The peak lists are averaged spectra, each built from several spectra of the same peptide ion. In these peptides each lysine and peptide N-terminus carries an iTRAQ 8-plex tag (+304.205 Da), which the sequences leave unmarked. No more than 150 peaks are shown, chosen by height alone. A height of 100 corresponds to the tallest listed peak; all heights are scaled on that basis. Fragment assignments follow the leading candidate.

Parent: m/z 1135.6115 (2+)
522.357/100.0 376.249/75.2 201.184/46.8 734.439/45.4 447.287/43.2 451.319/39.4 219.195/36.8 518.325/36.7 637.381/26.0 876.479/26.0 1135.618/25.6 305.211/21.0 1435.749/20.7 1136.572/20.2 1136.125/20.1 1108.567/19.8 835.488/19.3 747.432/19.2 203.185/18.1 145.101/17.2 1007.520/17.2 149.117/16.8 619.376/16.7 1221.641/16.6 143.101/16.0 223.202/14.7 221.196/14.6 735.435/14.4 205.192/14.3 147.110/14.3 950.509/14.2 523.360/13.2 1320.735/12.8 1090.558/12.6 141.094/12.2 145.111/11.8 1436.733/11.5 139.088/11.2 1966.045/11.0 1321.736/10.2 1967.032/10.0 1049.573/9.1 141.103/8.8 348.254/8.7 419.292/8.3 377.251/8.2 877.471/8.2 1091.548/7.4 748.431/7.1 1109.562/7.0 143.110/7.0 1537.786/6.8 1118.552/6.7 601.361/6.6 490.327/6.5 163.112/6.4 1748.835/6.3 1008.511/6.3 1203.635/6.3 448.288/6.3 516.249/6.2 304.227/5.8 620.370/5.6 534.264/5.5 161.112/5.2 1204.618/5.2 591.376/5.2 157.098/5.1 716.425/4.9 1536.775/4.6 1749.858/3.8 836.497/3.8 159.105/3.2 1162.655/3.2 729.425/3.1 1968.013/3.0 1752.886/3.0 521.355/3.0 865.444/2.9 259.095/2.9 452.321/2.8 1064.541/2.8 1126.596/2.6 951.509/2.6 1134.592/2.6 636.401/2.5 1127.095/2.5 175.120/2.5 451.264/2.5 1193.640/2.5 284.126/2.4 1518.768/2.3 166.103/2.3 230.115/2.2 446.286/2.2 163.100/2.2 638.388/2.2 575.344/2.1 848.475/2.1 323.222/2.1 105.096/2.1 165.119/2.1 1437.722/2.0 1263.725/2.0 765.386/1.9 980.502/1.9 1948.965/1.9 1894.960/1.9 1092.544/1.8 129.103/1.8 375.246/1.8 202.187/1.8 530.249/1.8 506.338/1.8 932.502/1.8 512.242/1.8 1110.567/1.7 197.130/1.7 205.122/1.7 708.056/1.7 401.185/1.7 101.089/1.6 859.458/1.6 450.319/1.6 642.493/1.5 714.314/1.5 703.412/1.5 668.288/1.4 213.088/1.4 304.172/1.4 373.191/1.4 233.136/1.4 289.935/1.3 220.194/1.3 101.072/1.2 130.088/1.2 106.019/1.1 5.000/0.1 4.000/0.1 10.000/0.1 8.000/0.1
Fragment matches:
101.072	immonium Q
213.088	int PN(deam)
230.115	int TQ
284.126	int PN(deam)A
305.211	whole tag
348.254	a1
376.249	b1
377.251	b1 iso1
419.292	a2
447.287	b2
448.288	b2 iso1
451.319	y1
452.321	y1 iso1
490.327	a3
518.325	b3
522.357	y2
523.360	y2 iso1
591.376	a4
601.361	b4-H2O
619.376	b4
620.370	y3-NH3
637.381	y3
638.388	y3 iso1
716.425	y4-H2O
729.425	b5-H2O
734.439	y4
735.435	y4 iso1
747.432	b5
748.431	b5 iso1
835.488	y5
836.497	y5 iso1
848.475	a6
859.458	b6-NH3
876.479	b6
877.471	b6 iso1
932.502	y6-H2O
950.509	y6
951.509	y6 iso1
1007.520	b7
1008.511	b7 iso1
1049.573	y7
1090.558	b8-H2O
1091.548	b8-NH3
1092.544	b8-NH3 iso1
1108.567	b8
1109.562	b8 iso1
1110.567	b8 iso2
1126.596	precursor-H2O(2+)
1127.095	precursor-H2O(2+) iso1
1135.618	precursor(2+)
1136.125	precursor(2+) iso1
1162.655	y8
1193.640	a9
1203.635	b9-H2O
1204.618	b9-NH3
1221.641	b9
1263.725	y9
1320.735	b10
1321.736	b10 iso1
1435.749	b11
1436.733	b11 iso1
1437.722	b11 iso2
1518.768	b12-H2O
1536.775	b12
1537.786	b12 iso1
1748.835	b14
1749.858	b14 iso1
1752.886	y13
1894.960	y15
Likeliest peptide: AAATQEMTLVDTPN(deam)AK
Reliability: confident, 99%
Modified residues: deamidation on N14; Theoretical neutral mass: 2269.2085 Da; Matched intensity: 67%; Bond coverage: 15 of 15; Source protein: Proline--tRNA ligase (proS, P16659); Position in protein: 246-261; Taxon: Escherichia coli; Order not fixed by the main ion series: none

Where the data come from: Organism of origin: Escherichia coli. Fragmentation by HCD.